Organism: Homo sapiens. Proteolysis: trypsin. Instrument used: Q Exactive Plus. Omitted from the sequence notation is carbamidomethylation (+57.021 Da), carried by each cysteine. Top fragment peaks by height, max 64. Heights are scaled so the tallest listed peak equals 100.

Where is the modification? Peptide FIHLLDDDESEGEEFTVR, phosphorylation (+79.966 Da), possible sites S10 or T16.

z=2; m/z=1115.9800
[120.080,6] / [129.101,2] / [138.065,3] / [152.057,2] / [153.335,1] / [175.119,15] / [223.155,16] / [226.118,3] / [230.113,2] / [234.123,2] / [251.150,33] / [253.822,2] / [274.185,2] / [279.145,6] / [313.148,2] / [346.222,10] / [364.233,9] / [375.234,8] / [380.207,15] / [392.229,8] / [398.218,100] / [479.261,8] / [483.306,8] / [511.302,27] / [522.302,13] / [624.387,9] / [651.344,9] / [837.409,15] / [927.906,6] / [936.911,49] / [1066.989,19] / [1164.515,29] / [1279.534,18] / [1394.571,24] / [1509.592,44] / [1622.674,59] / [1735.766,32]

There is a fit between y4 at 522.302, y5 at 651.344 and y7 at 837.409 and S10, and none between y4 at 522.302, y5 at 651.344 and y7 at 837.409 and T16. The site turns out to be S10: FIHLLDDDES[+79.9663]EGEEFTVR.

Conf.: secure, 99%
Fragment ions: 120.080: imm. F | 175.119: y1 | 223.155: int IH-CO | 251.150: int IH | 274.185: y2 | 364.233: int IHL | 375.234: y3 | 380.207: b3-H2O | 398.218: b3 | 479.261: int HLLD | 483.306: a4 | 511.302: b4 | 522.302: y4 | 624.387: b5 | 651.344: y5 | 837.409: y7 | 936.911: y16-H3PO4(2+) | 1066.989: parent-H3PO4(2+) | 1164.515: y10-H3PO4 | 1279.534: y11-H3PO4 | 1509.592: y13-H3PO4 | 1622.674: y14-H3PO4 | 1735.766: y15-H3PO4